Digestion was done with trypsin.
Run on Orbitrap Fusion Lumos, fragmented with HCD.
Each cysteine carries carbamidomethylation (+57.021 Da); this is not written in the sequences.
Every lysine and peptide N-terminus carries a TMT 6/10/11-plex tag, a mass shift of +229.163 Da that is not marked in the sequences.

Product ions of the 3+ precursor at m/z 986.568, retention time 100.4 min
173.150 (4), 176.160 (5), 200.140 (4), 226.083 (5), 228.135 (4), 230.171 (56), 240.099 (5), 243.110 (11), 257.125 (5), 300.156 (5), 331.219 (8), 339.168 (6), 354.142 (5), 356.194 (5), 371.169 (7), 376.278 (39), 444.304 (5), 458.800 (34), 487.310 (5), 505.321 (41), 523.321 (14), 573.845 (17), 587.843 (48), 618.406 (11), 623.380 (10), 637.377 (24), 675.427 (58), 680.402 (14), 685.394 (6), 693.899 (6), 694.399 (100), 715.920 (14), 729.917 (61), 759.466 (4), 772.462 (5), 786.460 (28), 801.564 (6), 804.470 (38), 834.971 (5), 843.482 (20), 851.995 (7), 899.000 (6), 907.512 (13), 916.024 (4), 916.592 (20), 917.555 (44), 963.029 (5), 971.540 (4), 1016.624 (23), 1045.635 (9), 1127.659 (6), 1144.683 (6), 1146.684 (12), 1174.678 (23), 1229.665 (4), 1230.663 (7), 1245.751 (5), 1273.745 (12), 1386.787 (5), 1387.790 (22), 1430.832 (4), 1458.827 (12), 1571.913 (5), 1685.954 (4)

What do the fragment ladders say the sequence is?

Precursor m/z = 986.568, charge = 3+, neutral mass = 2956.682 Da.

y series read C-terminus first; origin at water plus a proton (19.018):
y1 376.278: +357.260 = K(+229.16)
y2 505.321: +129.043 = E
y3 618.406: +113.085 = L/I
y4 675.427: +57.021 = G
y5 804.470: +129.043 = E
y6 917.555: +113.085 = L/I
y7 1016.624: +99.069 = V
y8 1144.683: +128.059 = Q
y10 1386.787: +242.104 = maybe N + Q; order not shown
Interval from the last y ion to the full peptide (MH+): 1570.90 = a gap of unknown composition

b ladder from the N-terminus, baseline proton = 1.007:
b1 331.219: +330.212 = T with the terminal +229.16
b2 444.304: +113.085 = L/I
b3 801.564: +357.260 = K(+229.16)
b4 916.592: +115.028 = D
b5 1045.635: +129.043 = E
b6 1174.678: +129.043 = E
b7 1273.745: +99.067 = V
b8 1387.790: +114.045 = N
b9 1458.827: +71.037 = A
b10 1571.913: +113.086 = L/I
b11 1685.954: +114.041 = N

b 1685.954 plus y 1144.683 differs from the neutral mass plus two protons by 128.06 = Q

TLKDEEVNALNQQVLEGIEK matches; calculated mass 2956.669 Da. Note that the steps do not separate L from I.

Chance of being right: 99%
Peak annotations: 200.140 = internal LN-CO, 228.135 = internal LN, 230.171 = whole tag, 243.110 = internal NQ, 257.125 = internal QQ, 300.156 = internal LEG, 331.219 = b1, 356.194 = internal LNQ, 371.169 = internal NQQ, 376.278 = y1, 444.304 = b2, 458.800 = b4^2, 487.310 = y2-H2O, 505.321 = y2, 523.321 = b5^2, 587.843 = b6^2, 618.406 = y3, 637.377 = b7^2, 675.427 = y4, 685.394 = b8-H2O^2, 693.899 = y10^2, 694.399 = b8^2, 729.917 = b9^2, 786.460 = b10^2, 801.564 = b3, 804.470 = y5, 834.971 = b11-NH3^2, 843.482 = b11^2, 899.000 = b12-NH3^2, 907.512 = b12^2, 916.592 = b4, 917.555 = y6, 963.029 = b13-NH3^2, 971.540 = b13^2, 1016.624 = y7, 1045.635 = b5, 1127.659 = y8-NH3, 1144.683 = y8, 1146.684 = a6, 1174.678 = b6, 1245.751 = a7, 1273.745 = b7, 1386.787 = y10, 1387.790 = b8, 1430.832 = a9, 1458.827 = b9, 1571.913 = b10, 1685.954 = b11